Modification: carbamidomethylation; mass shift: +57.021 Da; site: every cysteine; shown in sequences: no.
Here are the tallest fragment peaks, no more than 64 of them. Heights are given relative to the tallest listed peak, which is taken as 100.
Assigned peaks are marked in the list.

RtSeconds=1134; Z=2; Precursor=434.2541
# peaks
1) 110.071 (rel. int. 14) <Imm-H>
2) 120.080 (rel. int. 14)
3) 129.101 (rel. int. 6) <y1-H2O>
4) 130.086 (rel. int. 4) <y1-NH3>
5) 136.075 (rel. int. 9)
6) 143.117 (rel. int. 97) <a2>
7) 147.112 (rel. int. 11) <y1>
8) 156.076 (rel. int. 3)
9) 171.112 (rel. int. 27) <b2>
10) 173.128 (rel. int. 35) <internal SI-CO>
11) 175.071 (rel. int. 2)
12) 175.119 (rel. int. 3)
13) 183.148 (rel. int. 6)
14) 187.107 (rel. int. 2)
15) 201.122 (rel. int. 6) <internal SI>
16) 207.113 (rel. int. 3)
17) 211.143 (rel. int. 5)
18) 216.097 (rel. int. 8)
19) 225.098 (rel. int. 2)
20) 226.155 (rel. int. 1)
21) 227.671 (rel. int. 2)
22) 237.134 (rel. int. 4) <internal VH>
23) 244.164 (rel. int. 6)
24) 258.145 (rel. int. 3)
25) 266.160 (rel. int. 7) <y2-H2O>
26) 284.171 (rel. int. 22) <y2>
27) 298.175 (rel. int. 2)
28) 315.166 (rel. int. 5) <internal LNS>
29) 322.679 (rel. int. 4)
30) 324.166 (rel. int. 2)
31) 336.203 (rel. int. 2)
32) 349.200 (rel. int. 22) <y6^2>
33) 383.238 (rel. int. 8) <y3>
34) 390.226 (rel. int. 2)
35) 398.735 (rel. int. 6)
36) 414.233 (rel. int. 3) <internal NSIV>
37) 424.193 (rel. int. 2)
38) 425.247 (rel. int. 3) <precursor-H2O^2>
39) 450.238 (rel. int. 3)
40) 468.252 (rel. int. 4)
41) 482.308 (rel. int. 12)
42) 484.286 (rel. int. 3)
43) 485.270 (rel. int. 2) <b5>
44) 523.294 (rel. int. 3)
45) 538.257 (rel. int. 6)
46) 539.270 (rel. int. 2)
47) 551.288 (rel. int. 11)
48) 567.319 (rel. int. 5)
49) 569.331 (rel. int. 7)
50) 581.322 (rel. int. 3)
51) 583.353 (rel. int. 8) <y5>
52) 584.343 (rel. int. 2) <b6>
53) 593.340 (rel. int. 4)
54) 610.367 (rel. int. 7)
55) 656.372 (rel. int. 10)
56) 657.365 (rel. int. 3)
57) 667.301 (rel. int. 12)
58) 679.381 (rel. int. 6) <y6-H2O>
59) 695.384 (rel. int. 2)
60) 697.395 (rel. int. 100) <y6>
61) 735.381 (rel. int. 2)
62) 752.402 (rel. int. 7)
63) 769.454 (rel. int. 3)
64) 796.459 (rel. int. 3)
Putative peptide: GLNSIVHK
Conf.: strong
Mass error: -4.3 ppm | Cleavages seen: 5 of 7 | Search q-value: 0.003 | Protein match: Sterile alpha motif domain-containing protein 9-like (SAMD9L, Q8IVG5) | Protein positions: 1483-1490 | Precursor neutral mass: 866.494 Da | Stretches of unproven order: G1-L2, S4-I5

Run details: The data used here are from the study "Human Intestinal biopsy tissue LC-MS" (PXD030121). Organism: Homo sapiens. Experimental condition: material: colon biopsy tissue; clinical group: severe ulcerative colitis; treatment: none (no infliximab history). Proteolytic enzyme: trypsin. Setup: Orbitrap Exploris 480, HCD.